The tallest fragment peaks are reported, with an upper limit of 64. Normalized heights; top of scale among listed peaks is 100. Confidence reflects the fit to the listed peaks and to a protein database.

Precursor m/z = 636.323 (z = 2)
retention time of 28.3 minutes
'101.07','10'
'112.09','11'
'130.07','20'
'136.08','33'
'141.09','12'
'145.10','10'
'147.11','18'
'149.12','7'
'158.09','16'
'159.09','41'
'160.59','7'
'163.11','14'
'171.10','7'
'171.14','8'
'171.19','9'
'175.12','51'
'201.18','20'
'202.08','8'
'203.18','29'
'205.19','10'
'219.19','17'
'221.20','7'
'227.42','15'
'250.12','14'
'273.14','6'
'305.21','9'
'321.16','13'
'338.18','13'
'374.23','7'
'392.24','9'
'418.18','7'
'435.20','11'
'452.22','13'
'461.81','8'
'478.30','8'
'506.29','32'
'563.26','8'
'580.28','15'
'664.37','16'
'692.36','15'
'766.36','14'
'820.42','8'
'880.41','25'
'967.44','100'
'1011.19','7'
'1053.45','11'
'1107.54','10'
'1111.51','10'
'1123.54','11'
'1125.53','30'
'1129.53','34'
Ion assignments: 175.12 -> y1 +R | 338.18 -> y2 +Y | 452.22 -> y3 +N | 580.28 -> y4 +Q | 766.36 -> y5 +W | 880.41 -> y6 +N | 392.24 -> b1 +(+304.21)-S | 506.29 -> b2 +N | 692.36 -> b3 +W | 820.42 -> b4 +Q | 158.09 -> y1-NH3 | 321.16 -> y2-NH3 | 435.20 -> y3-NH3 | 563.26 -> y4-NH3 | 478.30 -> a2 | 664.37 -> a3 | 101.07 -> imm(Q) | 112.09 -> imm(R-NH3) | 136.08 -> imm(Y) | 159.09 -> imm(W)
Candidate sequences:
1. (+304.21)-SNWQNYR, 99%
Modifications: an iTRAQ 8-plex tag on the N-terminus; Molecular formula: C49[13C]7H82N17[15N]O16; Monoisotopic mass: 1270.6361 Da; Matched intensity: 43%; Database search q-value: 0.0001

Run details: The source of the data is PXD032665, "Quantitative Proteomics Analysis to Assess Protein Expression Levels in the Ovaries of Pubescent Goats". Species: Capra hircus. Experimental condition: strain: Anhui white goat; material: ovary; itraq mix: prepubertal and pubertal ovaries. Digested with trypsin. The peptides were measured on Q Exactive HF.